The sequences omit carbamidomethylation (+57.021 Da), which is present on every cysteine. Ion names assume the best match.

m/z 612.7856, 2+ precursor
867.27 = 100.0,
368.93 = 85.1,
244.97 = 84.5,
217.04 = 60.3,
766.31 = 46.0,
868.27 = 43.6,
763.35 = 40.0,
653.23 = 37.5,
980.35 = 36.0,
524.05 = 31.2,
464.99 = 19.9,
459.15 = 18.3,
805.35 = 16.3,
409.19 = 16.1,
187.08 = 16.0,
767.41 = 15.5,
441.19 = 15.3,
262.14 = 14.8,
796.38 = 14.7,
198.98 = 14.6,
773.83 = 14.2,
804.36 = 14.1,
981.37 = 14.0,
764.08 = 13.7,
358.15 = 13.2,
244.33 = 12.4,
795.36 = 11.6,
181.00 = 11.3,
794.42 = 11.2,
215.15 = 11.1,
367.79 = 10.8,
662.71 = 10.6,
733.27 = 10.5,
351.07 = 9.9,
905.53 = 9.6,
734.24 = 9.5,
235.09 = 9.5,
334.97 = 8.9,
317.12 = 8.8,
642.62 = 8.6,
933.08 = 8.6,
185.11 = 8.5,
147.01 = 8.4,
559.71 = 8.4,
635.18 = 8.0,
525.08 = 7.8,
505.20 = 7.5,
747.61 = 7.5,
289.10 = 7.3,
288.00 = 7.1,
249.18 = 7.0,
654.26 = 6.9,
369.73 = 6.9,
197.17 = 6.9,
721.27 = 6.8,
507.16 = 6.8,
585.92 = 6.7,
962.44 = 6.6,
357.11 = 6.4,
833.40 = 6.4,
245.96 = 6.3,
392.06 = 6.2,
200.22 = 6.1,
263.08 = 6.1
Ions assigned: y1+ +K at 147.01, y2+ +D at 262.14, y3+ +F at 409.19, y4+ +D at 524.05, y5+ +E at 653.23, y6+ +I at 766.31, y7+ +T at 867.27, y8+ +I at 980.35, b2+ +DE at 244.97, b3+ +I at 358.15, b4+ +T at 459.15, y3-NH3+ at 392.06, y4-NH3+ at 507.16, y5-H2O+ at 635.18, y8-H2O+ at 962.44, b4-H2O+ at 441.19, a2+ at 217.04, y4+ iso1 at 525.08, y5+ iso1 at 654.26, y6+ iso1 at 767.41, y7+ iso1 at 868.27, y8+ iso1 at 981.37
ID: DEITIEDFDK - 99%
Molecular formula: C53H81N11O22 | Monoisotopic mass: 1223.5558 Da | Explained intensity: 53% | Bonds covered: 8 of 9 | Protein: Methionine--tRNA ligase (metG, D6GRZ5) | Position in protein: 535-544 | Organism: Filifactor alocis

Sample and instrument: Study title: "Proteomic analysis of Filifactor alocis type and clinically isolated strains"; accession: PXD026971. Taxon: Filifactor alocis. The sample: material: cells; medium: fastidious anaerobe agar; time: 3 days; extract: tryptic digest (PreOmics iST). The peptides come from proteins digested with trypsin. Spectra from Orbitrap Fusion, fragmentation method HCD. Fragment tolerance: 0.5 m/z.